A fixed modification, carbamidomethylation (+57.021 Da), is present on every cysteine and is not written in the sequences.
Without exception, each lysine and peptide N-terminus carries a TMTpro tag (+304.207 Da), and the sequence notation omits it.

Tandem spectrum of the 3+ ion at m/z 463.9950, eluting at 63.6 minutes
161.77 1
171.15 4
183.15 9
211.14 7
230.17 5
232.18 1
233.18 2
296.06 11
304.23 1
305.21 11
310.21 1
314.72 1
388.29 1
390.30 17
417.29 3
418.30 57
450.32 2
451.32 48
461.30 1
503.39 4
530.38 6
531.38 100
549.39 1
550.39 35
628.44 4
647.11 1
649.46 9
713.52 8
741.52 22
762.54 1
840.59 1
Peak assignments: 451.32 y1; 550.39 y2; 649.46 y3; 762.54 y4; 418.30 b1; 531.38 b2; 628.44 b3; 741.52 b4; 840.59 b5; 390.30 a1; 503.39 a2; 713.52 a4; 183.15 int. IP-CO; 211.14 int. IP; 310.21 int. PLV; 305.21 whole tag
Sequence: IIPLVVK
Conf.: 0.98
Modified residues: only the fixed ones | Molecular formula: C55[13C]14H122N10[15N]4O14 | Calculated mass: 1388.9616 Da | Mass error: +1.1 ppm | Explained intensity: 89% | Backbone bonds with an ion: 6 of 6 | Neutral mass: 1388.963 Da | Residues whose order the peaks leave open: none

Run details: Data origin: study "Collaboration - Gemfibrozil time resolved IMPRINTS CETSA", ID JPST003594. Sample origin: Homo sapiens. The sample: strain: PC3; fraction: 5. Proteins were digested with trypsin. Fragmentation: HCD; instrument: Q Exactive.